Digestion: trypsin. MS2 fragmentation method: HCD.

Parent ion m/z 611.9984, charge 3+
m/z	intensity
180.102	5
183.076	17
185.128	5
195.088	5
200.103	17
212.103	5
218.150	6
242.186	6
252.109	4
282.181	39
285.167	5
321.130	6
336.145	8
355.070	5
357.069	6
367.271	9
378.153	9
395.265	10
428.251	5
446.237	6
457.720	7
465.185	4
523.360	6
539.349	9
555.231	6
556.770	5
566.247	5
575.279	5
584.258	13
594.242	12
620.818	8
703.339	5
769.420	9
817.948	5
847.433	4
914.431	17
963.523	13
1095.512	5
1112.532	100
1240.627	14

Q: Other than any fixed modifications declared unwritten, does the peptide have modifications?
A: The answer is no.

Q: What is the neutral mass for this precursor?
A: 1832.973 Da, calculated as (m/z − 1.00728) × 3.

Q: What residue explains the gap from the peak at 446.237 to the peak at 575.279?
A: The two peaks differ by 129.042; this matches glutamate (E), residue mass 129.043.

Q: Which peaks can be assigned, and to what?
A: 183.076: b2-NH3+ | 185.128: int. AL | 200.103: b2+ | 212.103: int. PN | 242.186: int. LK | 282.181: int. PAL | 395.265: int. PALL | 446.237: y4+ | 457.720: y8++ | 523.360: int. PALLK | 556.770: y10++ | 575.279: y5+ | 620.818: y11++ | 703.339: y6+ | 769.420: y14++ | 817.948: y15++ | 914.431: y8+ | 1095.512: y10-NH3+ | 1112.532: y10+ | 1240.627: y11+

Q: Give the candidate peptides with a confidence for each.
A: AQPALLKPTPNQEEAAR
Match confidence: confident, 99%